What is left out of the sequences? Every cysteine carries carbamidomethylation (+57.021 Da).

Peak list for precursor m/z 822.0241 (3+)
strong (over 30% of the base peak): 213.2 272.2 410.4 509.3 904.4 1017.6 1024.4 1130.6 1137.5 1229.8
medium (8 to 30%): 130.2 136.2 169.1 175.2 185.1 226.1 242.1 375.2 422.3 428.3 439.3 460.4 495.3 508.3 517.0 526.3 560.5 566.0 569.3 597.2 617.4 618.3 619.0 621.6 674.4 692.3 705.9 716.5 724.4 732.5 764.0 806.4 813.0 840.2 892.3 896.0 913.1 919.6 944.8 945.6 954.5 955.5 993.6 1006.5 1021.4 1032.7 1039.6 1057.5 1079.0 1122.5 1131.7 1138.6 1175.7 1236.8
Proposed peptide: GRLT(+79.97)PSPDIIVLS(+79.97)DNEASS(+79.97)PR - highly likely; alternatively GRLTPS(+79.97)PDIIVLS(+79.97)DNEASS(+79.97)PR - less likely
Monoisotopic mass: 2463.0485 Da
Precursor mass error: +0.8 ppm
From protein: Transcriptional repressor p66-beta (GATAD2B, Q8WXI9)
Taxon: Homo sapiens
Peaks accounted for for the leading candidate: 175.2: y(1), 272.2: y(2), 439.3: y(3), 526.3: y(4), 597.2: y(5), 840.2: y(7), 1122.5: y(9), 618.3: y(10)++, 724.4: y(12)++, 508.3: b(4), 692.3: b(6), 904.4: b(8), 1017.6: b(9), 509.3: b(9)++, 1130.6: b(10), 566.0: b(10)++, 1229.8: b(11), 813.0: b(14)++, 428.3: y(4)-H3PO4, 1024.4: y(9)-H3PO4, 569.3: y(10)-H3PO4++, 410.4: b(4)-H3PO4, 674.4: b(6)-H2O, 806.4: b(8)-H3PO4, 919.6: b(9)-H3PO4, 460.4: b(9)-H3PO4++, 1032.7: b(10)-H3PO4, 517.0: b(10)-H3PO4++, 764.0: b(14)-H3PO4++

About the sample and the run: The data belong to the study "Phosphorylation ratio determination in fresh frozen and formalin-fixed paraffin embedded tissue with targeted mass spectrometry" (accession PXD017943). In terms of species, the sample is from Homo sapiens. The sample: material: fresh frozen brain tissue; clinical group: glioblastoma multiforme. The mass spectrometer used for acquisition was Orbitrap Fusion Lumos. MS2 resolution: low (0.5 m/z tolerance).